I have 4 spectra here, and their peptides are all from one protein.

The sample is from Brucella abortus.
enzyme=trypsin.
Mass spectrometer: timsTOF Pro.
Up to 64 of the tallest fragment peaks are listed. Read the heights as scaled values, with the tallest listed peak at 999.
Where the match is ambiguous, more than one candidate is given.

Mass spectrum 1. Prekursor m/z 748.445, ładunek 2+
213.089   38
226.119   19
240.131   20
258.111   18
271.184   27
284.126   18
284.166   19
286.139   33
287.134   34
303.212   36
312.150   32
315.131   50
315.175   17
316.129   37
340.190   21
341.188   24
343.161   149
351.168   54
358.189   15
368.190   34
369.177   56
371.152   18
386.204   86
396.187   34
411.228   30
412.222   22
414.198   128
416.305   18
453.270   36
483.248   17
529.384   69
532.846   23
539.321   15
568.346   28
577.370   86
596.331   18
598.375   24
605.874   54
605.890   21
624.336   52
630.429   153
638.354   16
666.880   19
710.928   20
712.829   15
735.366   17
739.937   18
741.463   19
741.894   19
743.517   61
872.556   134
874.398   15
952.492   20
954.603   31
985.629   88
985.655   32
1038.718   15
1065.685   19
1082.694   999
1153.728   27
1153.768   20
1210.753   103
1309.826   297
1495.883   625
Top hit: GEVGAPIELTILRK
Chance of being right: 0.99
Peaks accounted for:
y2: 303.212
y3: 416.305
y4: 529.384
y5: 630.429
y6: 743.517
y7: 872.556
y8: 985.629
y9: 1082.694
y10: 1153.728
y10++: 577.370
y11: 1210.753
y11++: 605.874
y12: 1309.826
b3: 286.139
b4: 343.161
b5: 414.198
b7: 624.336
y9-H2O++: 532.846
y13-H2O++: 710.928
b5-H2O: 396.187
b8-H2O: 735.366
b13-NH3++: 666.880
a5: 386.204
precursor-NH3++: 739.937
precursor: 1495.883
int. GAP: 226.119
int. PIEL: 453.270

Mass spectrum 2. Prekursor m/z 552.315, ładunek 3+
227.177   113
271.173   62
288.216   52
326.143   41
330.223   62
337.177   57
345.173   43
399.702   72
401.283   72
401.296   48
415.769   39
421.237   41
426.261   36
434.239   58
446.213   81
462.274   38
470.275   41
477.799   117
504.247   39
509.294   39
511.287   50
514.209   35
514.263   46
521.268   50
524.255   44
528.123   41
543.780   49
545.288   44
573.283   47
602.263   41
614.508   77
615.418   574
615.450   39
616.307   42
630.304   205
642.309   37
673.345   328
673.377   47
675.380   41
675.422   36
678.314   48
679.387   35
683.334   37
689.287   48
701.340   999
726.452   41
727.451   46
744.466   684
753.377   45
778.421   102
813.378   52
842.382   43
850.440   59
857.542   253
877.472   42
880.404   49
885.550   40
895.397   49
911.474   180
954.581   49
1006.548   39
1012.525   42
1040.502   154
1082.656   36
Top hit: MRGEVGAPIELTILR
Chance of being right: 0.99
Peaks accounted for:
y3: 401.283
y5: 615.418
y6: 744.466
y7: 857.542
y8: 954.581
y8++: 477.799
y10: 1082.656
b3: 345.173
b5: 573.283
b6: 630.304
b7: 701.340
b8++: 399.702
b9: 911.474
b10: 1040.502
y2-NH3: 271.173
y6-H2O: 726.452
y13-H2O++: 675.380
b7-H2O: 683.334
a5: 545.288
a7: 673.345
a10: 1012.525
int. IL: 227.177

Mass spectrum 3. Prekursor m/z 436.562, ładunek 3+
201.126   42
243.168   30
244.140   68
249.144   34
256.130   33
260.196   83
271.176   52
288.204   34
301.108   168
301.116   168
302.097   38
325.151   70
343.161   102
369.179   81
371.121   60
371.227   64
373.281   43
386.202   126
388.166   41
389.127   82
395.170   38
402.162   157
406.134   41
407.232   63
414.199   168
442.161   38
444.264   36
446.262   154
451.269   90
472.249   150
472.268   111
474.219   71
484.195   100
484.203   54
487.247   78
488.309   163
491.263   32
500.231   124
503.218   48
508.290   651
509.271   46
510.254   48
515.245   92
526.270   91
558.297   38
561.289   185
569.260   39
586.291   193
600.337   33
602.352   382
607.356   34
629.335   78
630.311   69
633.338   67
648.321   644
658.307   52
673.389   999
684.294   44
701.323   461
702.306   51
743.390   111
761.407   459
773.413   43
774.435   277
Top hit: SRVENDVGYLR
Chance of being right: 0.99
Peaks accounted for:
y2: 288.204
y3: 451.269
y4: 508.290
y5: 607.356
b2: 244.140
b4: 472.249
b5: 586.291
b6: 701.323
y2-NH3: 271.176
y4-NH3: 491.263
b5-NH3: 569.260
b6-NH3: 684.294
a5: 558.297
int. VEN-H2O: 325.151
int. VEN: 343.161

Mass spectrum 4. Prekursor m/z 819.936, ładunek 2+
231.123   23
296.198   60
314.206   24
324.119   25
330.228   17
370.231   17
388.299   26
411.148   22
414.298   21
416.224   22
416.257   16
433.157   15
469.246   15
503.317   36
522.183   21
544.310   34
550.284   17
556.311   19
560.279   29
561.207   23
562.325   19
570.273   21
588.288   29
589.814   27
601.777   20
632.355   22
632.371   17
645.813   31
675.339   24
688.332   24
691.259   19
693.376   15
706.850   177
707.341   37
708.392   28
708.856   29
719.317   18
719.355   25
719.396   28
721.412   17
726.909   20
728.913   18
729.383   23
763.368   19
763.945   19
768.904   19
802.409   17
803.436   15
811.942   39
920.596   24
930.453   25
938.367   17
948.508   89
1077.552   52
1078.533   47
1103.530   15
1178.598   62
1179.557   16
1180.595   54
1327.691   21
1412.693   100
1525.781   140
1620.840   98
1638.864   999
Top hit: IISFTEQTSEDLKK
Chance of being right: 0.99
Peaks accounted for:
y3: 388.299
y4: 503.317
y5: 632.355
y6: 719.396
y8: 948.508
y9: 1077.552
y10: 1178.598
y12: 1412.693
y12++: 706.850
y13: 1525.781
b3: 314.206
b5: 562.325
b3-H2O: 296.198
b5-H2O: 544.310
b7-NH3: 802.409
precursor: 1638.864
int. TSED: 433.157

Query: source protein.
Carboxyl-terminal protease (BruAb1_1816, Q57B53).

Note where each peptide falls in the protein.
MRGEVGAPIELTILR (157-171), GEVGAPIELTILRK (159-172), SRVENDVGYLR (194-204), IISFTEQTSEDLKK (205-218).

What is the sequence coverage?
They cover 41 of 442 residues (9%).